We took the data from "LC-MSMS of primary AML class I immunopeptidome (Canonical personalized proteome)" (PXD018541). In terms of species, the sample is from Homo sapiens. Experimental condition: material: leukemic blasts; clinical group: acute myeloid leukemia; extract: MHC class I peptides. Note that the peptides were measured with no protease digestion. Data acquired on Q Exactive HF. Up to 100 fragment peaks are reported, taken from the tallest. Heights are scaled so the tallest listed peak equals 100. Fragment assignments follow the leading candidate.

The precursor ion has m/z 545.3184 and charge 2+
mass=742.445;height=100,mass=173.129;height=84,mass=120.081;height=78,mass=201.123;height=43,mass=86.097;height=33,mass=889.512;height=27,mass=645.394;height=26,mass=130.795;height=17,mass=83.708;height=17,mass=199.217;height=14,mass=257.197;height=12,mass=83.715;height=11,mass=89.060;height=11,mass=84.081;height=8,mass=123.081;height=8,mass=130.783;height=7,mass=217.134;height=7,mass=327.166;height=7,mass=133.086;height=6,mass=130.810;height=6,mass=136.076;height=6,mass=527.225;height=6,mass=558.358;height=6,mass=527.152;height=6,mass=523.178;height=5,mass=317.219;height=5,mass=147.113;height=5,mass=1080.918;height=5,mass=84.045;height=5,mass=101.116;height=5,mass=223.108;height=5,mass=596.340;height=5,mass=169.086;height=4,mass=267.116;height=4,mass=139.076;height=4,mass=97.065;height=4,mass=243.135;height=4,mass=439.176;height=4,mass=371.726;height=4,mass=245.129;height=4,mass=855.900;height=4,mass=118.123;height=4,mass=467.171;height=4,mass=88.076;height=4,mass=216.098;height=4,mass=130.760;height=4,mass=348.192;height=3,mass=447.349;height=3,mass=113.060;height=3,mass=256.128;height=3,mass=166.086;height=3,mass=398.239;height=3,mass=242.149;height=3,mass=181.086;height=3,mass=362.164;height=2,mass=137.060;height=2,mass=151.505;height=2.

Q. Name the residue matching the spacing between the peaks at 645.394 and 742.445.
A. A residue mass of 97.053, that of proline (P), matches the observed gap of 97.051.

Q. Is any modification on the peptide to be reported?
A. No, nothing to report.

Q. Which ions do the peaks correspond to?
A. 147.113 (y1) | 317.219 (y3) | 558.358 (y6) | 645.394 (y7) | 742.445 (y8) | 371.726 (y8++) | 889.512 (y9) | 201.123 (b2) | 348.192 (b3) | 173.129 (a2) | 217.134 (internal-FP-CO) | 242.149 (internal-AAV) | 245.129 (internal-FP) | 256.128 (internal-PSA) | 327.166 (internal-PSAA) | 84.081 (immonium K-NH3) | 86.097 (immonium L/I) | 120.081 (immonium F)

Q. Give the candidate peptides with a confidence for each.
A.
1. SIFPSAAVGLK, 0.99

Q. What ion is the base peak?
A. What appears at m/z 742.445 is y8, namely the last 8 residues (PSAAVGLK), charge 1+.

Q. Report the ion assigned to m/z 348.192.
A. m/z 348.192 is assigned as b3, that is, the first 3 residues (SIF), charge 1+.

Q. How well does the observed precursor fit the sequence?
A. m/z (calc) = 545.3188; error = -0.7 ppm.

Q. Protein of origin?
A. NEDD4-binding protein 2 (N4BP2, Q86UW6), residues 1219 to 1229.